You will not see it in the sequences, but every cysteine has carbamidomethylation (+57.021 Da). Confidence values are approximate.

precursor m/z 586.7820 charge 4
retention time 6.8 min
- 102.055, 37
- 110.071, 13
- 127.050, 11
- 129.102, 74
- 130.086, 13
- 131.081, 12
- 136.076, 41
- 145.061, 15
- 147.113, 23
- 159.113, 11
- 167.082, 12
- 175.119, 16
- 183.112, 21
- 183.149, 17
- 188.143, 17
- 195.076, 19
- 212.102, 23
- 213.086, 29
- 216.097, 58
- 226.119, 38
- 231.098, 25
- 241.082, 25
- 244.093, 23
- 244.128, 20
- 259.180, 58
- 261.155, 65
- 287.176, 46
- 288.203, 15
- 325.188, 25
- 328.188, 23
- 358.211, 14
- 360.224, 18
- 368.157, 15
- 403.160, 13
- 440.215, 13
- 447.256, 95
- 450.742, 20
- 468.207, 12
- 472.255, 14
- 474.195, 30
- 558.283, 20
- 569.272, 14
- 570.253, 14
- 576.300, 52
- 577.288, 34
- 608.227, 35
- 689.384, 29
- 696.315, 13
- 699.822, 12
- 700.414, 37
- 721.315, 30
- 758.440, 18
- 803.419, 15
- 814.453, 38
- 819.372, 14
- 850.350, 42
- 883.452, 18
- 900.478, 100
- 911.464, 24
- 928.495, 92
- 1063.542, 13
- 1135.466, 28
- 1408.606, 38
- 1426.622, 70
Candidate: EETEHLENGNKYPNLESVNK
Chance of being right: 90%
Mods: none
Molecular formula: C99H154N28O38
Calculated mass: 2343.0979 Da
Precursor mass error: +0.4 ppm
Bonds covered: 9 of 19
Residues whose order the peaks leave open: E1-K11
Matched peaks: y1 = 147.113, y2 = 261.155, y2²⁺ = 131.081, y3 = 360.224, y4 = 447.256, y5 = 576.300, y6 = 689.384, y7 = 803.419, y8 = 900.478, y8²⁺ = 450.742, y9 = 1063.542, y1-H2O = 129.102, y1-NH3 = 130.086, y2-NH3 = 244.128, y5-H2O = 558.283, y8-NH3 = 883.452, b2-H2O = 241.082, b5-H2O = 608.227, b6-H2O = 721.315, b7-H2O = 850.350, b10-H2O = 1135.466, b12-H2O = 1426.622, a1 = 102.055, a2 = 231.098, int. PN = 212.102, int. EN-CO = 216.097, int. EN = 244.093, int. PNL = 325.188, int. TEH = 368.157, H immonium = 110.071, Y immonium = 136.076

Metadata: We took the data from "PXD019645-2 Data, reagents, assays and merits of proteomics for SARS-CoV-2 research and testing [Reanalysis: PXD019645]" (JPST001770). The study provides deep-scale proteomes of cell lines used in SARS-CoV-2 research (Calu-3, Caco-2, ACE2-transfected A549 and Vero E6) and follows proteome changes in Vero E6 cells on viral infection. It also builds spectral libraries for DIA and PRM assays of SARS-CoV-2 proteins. The digesting enzyme was trypsin. Instrument of acquisition: Orbitrap Fusion Lumos.